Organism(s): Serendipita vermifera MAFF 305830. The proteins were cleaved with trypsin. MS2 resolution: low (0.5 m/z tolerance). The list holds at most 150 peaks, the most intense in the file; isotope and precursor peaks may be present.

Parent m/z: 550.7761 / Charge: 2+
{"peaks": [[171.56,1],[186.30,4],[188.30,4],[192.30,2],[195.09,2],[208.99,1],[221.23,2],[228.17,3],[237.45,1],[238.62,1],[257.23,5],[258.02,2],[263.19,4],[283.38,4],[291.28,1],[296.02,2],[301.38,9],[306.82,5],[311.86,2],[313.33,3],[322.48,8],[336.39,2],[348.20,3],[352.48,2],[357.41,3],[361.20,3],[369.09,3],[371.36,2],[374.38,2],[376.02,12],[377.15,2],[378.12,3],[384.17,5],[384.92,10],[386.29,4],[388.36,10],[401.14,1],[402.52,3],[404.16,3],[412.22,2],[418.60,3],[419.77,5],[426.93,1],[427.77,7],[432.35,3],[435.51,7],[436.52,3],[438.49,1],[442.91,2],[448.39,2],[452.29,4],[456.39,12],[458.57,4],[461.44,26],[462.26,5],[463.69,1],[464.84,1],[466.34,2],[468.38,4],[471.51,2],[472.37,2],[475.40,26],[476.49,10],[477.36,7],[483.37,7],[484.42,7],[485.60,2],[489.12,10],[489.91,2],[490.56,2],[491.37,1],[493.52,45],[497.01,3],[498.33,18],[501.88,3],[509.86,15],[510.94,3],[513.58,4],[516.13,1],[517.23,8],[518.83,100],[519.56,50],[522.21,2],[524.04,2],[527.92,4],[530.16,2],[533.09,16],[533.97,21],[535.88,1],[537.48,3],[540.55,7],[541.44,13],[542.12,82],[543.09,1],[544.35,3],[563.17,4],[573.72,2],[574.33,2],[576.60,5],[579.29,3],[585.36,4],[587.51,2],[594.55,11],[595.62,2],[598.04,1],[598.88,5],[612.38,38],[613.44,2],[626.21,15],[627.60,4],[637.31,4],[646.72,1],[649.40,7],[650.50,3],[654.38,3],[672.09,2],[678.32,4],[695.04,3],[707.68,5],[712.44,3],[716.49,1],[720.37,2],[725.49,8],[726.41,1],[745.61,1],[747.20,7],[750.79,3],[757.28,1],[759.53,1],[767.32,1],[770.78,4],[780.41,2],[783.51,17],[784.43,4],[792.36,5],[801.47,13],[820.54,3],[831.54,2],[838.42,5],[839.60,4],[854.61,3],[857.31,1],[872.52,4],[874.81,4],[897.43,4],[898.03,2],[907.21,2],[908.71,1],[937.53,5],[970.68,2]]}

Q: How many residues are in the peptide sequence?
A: Length: 10 residues.

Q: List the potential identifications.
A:
* DM(+15.99)LLHSPSGK (99%)

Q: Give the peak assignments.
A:
y4 388.36
y5 +S 475.40
y6 +H 612.38
y7 +L 725.49
y9^2+ +M(+15.99)L 493.52
b2 +DM(+15.99) 263.19
b3 +L 376.02
b4 +L 489.12
b5 +H 626.21
b8 +SPS 897.43
y8-H2O 820.54
a3 348.20
a4 461.44
precursor-H2O^2+ 542.12
b3 isotope 377.15
y5 isotope 476.49
y6 isotope 613.44
y7 isotope 726.41

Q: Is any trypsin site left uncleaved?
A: Count: 0.

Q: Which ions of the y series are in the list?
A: y4, y5, y6, y7 and y9.

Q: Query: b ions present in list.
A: b2, b3, b4, b5 and b8.

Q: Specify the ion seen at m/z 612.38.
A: m/z 612.38 is labelled y6, which refers to the last 6 residues (HSPSGK), charge 1+.